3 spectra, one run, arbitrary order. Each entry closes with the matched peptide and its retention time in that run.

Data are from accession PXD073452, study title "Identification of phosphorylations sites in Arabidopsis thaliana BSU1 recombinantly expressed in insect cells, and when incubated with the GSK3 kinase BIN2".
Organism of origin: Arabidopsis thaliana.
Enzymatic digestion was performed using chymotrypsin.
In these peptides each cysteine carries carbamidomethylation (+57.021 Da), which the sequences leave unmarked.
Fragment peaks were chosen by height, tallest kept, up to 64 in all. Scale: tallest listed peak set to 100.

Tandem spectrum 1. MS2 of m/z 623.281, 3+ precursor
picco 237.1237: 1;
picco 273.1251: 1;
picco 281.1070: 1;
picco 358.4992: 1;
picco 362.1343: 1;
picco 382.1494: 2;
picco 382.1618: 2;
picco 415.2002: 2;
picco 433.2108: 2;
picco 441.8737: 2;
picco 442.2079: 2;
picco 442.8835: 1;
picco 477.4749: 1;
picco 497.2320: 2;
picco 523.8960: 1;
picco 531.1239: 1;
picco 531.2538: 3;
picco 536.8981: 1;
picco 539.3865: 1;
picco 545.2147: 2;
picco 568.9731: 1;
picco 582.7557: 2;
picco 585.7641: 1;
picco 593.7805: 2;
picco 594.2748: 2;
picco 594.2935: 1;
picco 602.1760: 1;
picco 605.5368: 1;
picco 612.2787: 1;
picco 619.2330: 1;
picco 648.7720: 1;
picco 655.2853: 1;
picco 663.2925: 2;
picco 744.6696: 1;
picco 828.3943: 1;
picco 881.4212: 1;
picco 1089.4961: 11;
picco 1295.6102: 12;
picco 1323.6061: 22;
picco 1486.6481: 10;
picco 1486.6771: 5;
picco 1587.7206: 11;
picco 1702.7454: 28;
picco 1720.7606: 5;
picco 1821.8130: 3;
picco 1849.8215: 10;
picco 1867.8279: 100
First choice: REEIRCMNPHYTDF - 0.99
Assignments: 382.1618 -> y_3, 415.2002 -> b_3, 593.7805 -> b_9^2+, 1089.4961 -> b_8, 1295.6102 -> a_10, 1323.6061 -> b_10, 1486.6771 -> b_11, 1587.7206 -> b_12, 1702.7454 -> b_13, 1867.8279 -> precursor
Elution time: 31.6 minutes

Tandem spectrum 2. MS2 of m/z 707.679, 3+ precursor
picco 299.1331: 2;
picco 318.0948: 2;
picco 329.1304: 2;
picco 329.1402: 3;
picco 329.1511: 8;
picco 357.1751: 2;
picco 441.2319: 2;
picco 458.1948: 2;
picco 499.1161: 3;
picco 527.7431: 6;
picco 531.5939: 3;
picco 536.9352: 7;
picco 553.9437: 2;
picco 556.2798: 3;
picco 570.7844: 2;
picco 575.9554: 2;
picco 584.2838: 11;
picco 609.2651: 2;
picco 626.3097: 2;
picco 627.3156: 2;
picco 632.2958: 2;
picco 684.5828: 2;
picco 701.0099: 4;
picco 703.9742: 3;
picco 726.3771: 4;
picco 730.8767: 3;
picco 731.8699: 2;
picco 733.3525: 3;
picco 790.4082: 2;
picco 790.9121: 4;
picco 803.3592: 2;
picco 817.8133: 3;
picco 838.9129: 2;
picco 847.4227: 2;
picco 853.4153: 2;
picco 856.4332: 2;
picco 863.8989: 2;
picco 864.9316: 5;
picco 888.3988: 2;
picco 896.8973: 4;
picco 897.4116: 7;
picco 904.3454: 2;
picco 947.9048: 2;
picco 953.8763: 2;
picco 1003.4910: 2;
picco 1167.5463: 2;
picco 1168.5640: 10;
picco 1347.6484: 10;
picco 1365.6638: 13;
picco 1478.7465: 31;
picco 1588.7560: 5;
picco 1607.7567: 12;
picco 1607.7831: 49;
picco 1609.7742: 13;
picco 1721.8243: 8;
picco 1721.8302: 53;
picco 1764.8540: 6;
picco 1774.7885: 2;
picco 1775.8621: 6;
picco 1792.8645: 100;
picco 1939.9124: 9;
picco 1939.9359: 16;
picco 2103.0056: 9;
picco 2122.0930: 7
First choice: M[Oxidation]DRLAEAHNLPTIENAFY - 0.98
Assignments: 329.1511 -> y_2, 357.1751 -> int IEN, 441.2319 -> int PTIE, 527.7431 -> b_9^2+, 584.2838 -> b_10^2+, 730.8767 -> b_13-H2O^2+, 1167.5463 -> b_10, 1347.6484 -> b_12-H2O, 1365.6638 -> b_12, 1478.7465 -> b_13, 1607.7831 -> b_14, 1721.8302 -> b_15, 1775.8621 -> b_16-NH3, 1792.8645 -> b_16, 1939.9359 -> b_17
Elution time: 43.7 minutes

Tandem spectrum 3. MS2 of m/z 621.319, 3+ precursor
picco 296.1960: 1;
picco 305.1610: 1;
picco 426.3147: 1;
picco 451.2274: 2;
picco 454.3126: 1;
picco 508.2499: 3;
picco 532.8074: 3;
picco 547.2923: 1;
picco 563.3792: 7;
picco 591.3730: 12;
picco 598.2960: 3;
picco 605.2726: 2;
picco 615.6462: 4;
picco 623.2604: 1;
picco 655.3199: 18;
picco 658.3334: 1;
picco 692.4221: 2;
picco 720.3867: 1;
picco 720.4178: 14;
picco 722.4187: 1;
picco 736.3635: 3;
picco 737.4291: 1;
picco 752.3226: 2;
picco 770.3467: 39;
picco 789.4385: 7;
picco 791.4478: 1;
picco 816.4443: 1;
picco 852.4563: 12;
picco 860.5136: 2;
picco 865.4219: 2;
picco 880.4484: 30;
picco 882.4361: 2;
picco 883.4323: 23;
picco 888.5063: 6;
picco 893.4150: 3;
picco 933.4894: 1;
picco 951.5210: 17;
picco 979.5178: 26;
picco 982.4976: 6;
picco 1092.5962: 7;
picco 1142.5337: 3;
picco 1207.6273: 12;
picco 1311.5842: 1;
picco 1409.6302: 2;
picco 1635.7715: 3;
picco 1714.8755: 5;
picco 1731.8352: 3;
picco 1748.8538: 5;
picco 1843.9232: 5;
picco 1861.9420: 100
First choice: ILRAHECVIDGFERF - 0.99
Assignments: 305.1610 -> y_2-NH3, 451.2274 -> y_3, 454.3126 -> b_4, 563.3792 -> a_5, 591.3730 -> b_5, 598.2960 -> y_4, 615.6462 -> precursor-NH3^3+, 655.3199 -> y_5, 692.4221 -> a_6, 720.4178 -> b_6, 770.3467 -> y_6, 852.4563 -> a_7, 865.4219 -> y_7-H2O, 880.4484 -> b_7, 883.4323 -> y_7, 951.5210 -> a_8, 979.5178 -> b_8, 982.4976 -> y_8, 1092.5962 -> b_9, 1142.5337 -> y_9, 1207.6273 -> b_10, 1635.7715 -> y_13, 1731.8352 -> y_14-NH3, 1748.8538 -> y_14, 1861.9420 -> precursor
Elution time: 39.0 minutes